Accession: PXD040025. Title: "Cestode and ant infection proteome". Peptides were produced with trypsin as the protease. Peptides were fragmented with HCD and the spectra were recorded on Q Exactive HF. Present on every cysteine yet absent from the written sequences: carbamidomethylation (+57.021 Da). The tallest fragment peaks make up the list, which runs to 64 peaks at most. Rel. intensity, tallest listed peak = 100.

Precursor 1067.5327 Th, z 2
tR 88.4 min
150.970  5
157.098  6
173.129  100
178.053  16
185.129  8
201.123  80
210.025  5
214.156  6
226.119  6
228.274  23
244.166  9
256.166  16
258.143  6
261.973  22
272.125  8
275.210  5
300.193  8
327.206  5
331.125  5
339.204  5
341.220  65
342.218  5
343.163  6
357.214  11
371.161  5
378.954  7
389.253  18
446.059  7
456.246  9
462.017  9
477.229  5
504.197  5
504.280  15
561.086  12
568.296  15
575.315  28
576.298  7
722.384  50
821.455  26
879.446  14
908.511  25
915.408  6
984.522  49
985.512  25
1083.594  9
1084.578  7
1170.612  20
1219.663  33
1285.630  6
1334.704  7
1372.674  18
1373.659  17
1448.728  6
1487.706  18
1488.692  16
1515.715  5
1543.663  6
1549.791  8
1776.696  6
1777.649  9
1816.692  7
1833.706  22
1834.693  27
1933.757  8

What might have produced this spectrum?
* LAAAEETNDPDVPELLDPPK [99%]

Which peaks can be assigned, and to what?
y2 +PK	244.166
y3 +P	341.220
y8	908.511
y11 +PDV	1219.663
y13 +ND	1448.728
y14 +T	1549.791
b2 +LA	185.129
b3 +A	256.166
b4 +A	327.206
b5 +E	456.246
b9	915.408

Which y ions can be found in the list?
y2, y3, y8, y11, y13 and y14.

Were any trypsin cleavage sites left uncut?
Count: 0.